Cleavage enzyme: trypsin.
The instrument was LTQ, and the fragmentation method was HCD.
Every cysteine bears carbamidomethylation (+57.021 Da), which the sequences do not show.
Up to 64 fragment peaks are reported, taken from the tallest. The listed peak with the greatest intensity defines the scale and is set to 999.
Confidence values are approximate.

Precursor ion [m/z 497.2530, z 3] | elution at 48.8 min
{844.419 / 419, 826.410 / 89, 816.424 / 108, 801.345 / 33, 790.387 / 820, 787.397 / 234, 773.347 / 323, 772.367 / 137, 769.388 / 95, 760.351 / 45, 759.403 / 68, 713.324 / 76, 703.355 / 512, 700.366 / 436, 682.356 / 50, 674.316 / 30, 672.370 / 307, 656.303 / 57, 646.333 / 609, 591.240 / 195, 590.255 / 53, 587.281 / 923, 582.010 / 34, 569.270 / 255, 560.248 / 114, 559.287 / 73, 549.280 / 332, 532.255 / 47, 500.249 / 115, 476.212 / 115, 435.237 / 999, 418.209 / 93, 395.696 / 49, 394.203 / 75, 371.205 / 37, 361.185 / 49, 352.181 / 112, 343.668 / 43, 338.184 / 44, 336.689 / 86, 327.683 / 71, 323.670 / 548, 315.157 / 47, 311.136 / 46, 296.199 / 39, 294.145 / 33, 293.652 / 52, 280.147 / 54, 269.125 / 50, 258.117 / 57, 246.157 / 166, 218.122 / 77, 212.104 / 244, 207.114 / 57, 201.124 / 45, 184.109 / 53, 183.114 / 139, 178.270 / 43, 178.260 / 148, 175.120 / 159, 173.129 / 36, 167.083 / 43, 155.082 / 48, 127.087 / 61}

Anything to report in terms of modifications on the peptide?
No reportable modification.

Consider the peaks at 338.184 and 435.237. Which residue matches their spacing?
The observed gap, 97.053, agrees with the residue mass of proline (P), 97.053.

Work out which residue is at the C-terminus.
Arginine, i.e. R.

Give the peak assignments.
175.120: y1 | 338.184: y2 | 435.237: y3 | 218.122: y3++ | 549.280: y4 | 646.333: y5 | 323.670: y5++ | 703.355: y6 | 352.181: y6++ | 790.387: y7 | 395.696: y7++ | 371.205: b3 | 500.249: b4 | 587.281: b5 | 294.145: b5++ | 700.366: b6 | 787.397: b7 | 394.203: b7++ | 844.419: b8 | 418.209: y3-NH3 | 532.255: y4-NH3 | 315.157: y5-NH3++ | 343.668: y6-NH3++ | 569.270: b5-H2O | 682.356: b6-H2O | 769.388: b7-H2O | 826.410: b8-H2O | 559.287: a5 | 672.370: a6 | 759.403: a7 | 816.424: a8 | 127.087: internal GP-CO | 155.082: internal GP | 173.129: internal SI-CO | 183.114: internal SI-H2O | 184.109: internal PN-CO | 201.124: internal SI | 212.104: internal PN | 269.125: internal GPN

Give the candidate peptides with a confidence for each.
1. VRDESISGPNPYR (confidence 99%)